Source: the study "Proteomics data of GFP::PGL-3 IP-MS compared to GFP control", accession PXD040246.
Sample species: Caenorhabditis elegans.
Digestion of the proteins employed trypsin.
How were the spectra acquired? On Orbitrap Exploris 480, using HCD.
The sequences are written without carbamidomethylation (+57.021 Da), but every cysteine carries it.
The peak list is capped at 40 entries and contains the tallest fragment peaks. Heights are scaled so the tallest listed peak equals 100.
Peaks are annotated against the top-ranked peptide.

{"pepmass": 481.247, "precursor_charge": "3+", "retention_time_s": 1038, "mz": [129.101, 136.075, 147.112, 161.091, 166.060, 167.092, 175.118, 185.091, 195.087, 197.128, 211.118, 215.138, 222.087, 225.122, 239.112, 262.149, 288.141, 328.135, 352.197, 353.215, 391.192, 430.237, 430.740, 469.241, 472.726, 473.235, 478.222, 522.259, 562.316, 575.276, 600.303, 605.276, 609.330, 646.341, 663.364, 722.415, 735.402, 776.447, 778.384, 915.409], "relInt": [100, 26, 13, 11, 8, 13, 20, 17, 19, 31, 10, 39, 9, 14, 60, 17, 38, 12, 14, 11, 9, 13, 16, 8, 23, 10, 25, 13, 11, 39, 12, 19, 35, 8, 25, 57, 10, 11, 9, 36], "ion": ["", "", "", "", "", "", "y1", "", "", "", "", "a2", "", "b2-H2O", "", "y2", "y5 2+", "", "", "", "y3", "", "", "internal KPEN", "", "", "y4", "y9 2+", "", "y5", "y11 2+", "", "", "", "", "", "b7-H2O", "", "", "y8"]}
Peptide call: ELGVKPENPSESR [99%]
Mods: none; Chemical formula: C60H100N18O23; Intensity explained: 32%; Cleavages seen: 8 of 12; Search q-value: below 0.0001; From protein: Protein kinase domain-containing protein (CELE_T12G3.2, D3YT30); Protein positions: 747-759; Observed mass: 1440.719 Da; Order not fixed by the main ion series: E1-L2, G3-V4, P6-N8